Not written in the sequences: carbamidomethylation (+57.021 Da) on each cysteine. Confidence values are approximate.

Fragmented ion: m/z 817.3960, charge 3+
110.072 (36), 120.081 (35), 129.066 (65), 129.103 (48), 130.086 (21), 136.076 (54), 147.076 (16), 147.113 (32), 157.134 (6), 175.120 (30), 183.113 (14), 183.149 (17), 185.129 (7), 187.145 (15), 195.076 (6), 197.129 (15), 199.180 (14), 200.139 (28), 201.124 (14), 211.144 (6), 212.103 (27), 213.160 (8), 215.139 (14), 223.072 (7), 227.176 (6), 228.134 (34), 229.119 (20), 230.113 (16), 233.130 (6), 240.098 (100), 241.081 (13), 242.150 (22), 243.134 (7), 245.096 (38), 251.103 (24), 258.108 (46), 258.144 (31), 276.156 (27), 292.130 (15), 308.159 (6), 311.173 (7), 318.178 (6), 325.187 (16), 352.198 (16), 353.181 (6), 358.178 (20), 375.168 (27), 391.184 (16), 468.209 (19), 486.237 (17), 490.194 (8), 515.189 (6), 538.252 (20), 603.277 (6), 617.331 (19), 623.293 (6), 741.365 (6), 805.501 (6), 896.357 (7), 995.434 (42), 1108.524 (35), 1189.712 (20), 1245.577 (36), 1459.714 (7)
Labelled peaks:
110.072 → imm. H
120.081 → imm. F
129.103 → y1-H2O
130.086 → y1-NH3
136.076 → imm. Y
147.113 → y1
187.145 → int(TI-CO)
197.129 → int(TI-H2O)
200.139 → int(VQ-CO)
201.124 → int(ID-CO)
213.160 → int(IV)
215.139 → int(TI)
228.134 → int(VQ)
229.119 → int(ID)
230.113 → a2
240.098 → b2-H2O
241.081 → b2-NH3
242.150 → int(QI)
258.108 → b2
258.144 → y2-H2O
276.156 → y2
292.130 → int(YQ)
352.198 → int(TLH)
353.181 → b3-H2O
391.184 → y3
468.209 → b4-H2O
538.252 → y4
623.293 → y10^2
896.357 → y7
995.434 → y8
1108.524 → y9
1245.577 → y10
1459.714 → y12
Assignment: EQIDYQTITLHIVQDDFDEK
Match confidence: 0.99
PTMs: none | Monoisotopic mass: 2449.1649 Da | Matched intensity: 65% | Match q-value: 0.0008 | Observed mass: 2449.166 Da | Order not shown by the fragments: E1-Q2, I3-I8, T9-L10, Q14-D16

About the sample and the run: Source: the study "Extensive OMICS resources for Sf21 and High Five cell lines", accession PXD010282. Organisms in this study: Spodoptera frugiperda and Trichoplusia ni. Conditions of this sample: strain: Sf21; material: cells; extract: tryptic peptides, high pH reversed-phase prefractionated; method: MaxQuant Andromeda peak list, HCD FTMS. Protease used: trypsin. The peak lists were processed by MaxQuant, which moves fragments of known charge to their 1+ m/z.